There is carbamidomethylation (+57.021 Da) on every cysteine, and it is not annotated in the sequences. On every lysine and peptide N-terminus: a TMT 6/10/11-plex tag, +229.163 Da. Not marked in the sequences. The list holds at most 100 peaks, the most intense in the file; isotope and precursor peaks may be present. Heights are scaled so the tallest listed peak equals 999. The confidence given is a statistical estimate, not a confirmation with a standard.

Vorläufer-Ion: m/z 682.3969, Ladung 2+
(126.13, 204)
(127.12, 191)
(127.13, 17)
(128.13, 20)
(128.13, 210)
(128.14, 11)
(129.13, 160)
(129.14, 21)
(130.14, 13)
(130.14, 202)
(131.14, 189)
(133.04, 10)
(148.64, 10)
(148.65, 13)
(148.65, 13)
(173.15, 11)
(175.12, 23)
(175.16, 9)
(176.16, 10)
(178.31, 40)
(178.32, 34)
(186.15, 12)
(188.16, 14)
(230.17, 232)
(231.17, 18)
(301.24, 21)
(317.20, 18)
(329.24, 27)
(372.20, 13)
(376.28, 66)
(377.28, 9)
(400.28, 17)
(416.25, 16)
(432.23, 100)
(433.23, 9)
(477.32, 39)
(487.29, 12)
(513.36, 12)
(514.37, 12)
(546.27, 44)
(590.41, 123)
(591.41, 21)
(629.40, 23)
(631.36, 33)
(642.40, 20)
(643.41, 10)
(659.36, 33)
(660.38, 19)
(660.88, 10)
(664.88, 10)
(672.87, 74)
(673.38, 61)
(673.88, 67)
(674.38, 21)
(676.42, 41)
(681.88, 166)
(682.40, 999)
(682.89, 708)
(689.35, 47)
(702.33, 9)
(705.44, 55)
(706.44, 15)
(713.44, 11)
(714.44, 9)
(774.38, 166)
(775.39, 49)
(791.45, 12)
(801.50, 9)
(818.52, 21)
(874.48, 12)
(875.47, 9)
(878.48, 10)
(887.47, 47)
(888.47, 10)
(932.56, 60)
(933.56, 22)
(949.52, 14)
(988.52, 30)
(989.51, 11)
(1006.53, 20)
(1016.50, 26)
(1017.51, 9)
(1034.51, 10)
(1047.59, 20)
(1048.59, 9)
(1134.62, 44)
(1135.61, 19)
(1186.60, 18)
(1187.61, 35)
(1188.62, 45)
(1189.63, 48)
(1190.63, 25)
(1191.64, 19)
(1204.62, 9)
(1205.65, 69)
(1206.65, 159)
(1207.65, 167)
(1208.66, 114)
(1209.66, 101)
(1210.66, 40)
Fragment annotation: 682.40 -> precursor²⁺, 682.89 -> precursor²⁺ M+1, 230.17 -> cleaved tag, 128.13 -> reporter ion, 126.13 -> reporter ion, 130.14 -> reporter ion, 127.12 -> reporter ion, 131.14 -> reporter ion, 774.38 -> b5, 129.13 -> reporter ion, 590.41 -> y3, 432.23 -> b2, 673.88 -> precursor-NH3²⁺, 376.28 -> y1, 932.56 -> y6, 705.44 -> y4, 775.39 -> b5 M+1, 887.47 -> b6, 546.27 -> b3, 477.32 -> y2, 659.36 -> b4, 631.36 -> a4, 988.52 -> b7, 933.56 -> y6 M+1, 818.52 -> y5, 591.41 -> y3 M+1, 129.14 -> reporter ion, 674.38 -> precursor-NH3²⁺ M+1, 1047.59 -> y7, 128.13 -> reporter ion, 231.17 -> cleaved tag M+1, 317.20 -> b1, 127.13 -> reporter ion, 706.44 -> y4 M+1, 130.14 -> reporter ion, 989.51 -> b7 M+1, 128.14 -> reporter ion, 888.47 -> b6 M+1, 377.28 -> y1 M+1, 433.23 -> b2 M+1, 1048.59 -> y7 M+1
Proposed peptide: SDNIDLTK - very strong, 99%
Modifications: only the fixed ones | Calculated monoisotopic mass: 1362.7760 Da | Mass error: +2.3 ppm | Explained intensity: 70% | Neutral mass: 1362.779 Da | Order not fixed by the main ion series: none

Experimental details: Sampled organism(s): Arabidopsis thaliana. Sample conditions: strain: Col-4; material: seedlings; genotype: wild type; medium: half-strength Murashige and Skoog, 1% sucrose, agar; fraction: 5. Digestion was done with trypsin. Mass spectrometer: Orbitrap Fusion Lumos. Fragmentation method: HCD.